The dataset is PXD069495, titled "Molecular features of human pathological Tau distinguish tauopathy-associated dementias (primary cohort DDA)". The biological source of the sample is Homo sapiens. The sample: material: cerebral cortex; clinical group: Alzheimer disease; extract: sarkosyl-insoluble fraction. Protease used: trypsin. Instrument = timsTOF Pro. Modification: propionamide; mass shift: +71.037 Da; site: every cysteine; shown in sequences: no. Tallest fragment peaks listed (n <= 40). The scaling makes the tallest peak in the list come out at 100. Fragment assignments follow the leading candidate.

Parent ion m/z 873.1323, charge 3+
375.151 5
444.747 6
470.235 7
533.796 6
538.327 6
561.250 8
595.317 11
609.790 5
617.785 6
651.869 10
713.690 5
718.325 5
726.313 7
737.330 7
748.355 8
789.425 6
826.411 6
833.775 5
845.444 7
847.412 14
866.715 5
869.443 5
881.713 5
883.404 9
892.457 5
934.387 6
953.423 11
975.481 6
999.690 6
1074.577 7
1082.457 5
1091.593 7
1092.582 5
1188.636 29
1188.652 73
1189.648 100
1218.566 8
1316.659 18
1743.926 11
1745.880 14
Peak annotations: 1189.648 = y10 13C; 1188.652 = y10; 1316.659 = b11; 847.412 = b7; 748.355 = b6; 470.235 = int(VQQN); 1074.577 = y9-NH3; 1091.593 = y9; 975.481 = b8
Shortlist:
  DQVEYLVQQNVIPPFCNLLSVK (90%)
Modifications: only the fixed ones | Formula: C119H189N29O35S | Theoretical neutral mass: 2616.3622 Da | Mass error: +4.9 ppm | Intensity explained: 50% | Backbone bonds with an ion: 6 of 21 | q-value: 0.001 | Source protein: Importin subunit alpha-4 (KPNA3, O00505) | Protein positions: 402-423 | Protein's organism: Homo sapiens | Neutral mass: 2616.375 Da | Stretches of unproven order: D1-L6, Q9-V11, P14-K22